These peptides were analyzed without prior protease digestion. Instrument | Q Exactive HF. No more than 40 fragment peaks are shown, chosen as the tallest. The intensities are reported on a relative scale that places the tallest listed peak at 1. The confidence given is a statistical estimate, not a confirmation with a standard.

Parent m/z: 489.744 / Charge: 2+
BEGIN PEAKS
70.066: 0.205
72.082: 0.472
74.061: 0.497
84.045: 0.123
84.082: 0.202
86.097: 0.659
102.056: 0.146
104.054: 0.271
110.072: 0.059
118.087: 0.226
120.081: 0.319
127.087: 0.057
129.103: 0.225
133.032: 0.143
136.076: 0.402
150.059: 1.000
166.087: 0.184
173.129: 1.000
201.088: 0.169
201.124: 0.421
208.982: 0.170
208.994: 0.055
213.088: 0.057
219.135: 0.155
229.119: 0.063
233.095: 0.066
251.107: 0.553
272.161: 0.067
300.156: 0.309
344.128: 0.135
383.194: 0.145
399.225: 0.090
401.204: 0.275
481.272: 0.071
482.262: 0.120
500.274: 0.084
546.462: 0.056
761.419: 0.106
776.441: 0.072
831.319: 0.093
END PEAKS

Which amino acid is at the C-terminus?
The residue is methionine (M).

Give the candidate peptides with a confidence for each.
- TVAEVVETM (0.99)

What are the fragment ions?
173.129  a2
150.059  y1
251.107  y2
74.061  a1
72.082  imm(V)
201.124  b2
300.156  int VAE
401.204  b4
104.054  imm(M)
201.088  int AE
102.056  imm(E)
383.194  b4-H2O
84.045  imm(E-H2O)
482.262  b5-H2O
399.225  int VAEV
500.274  b5
272.161  b3
233.095  y2-H2O
229.119  int EV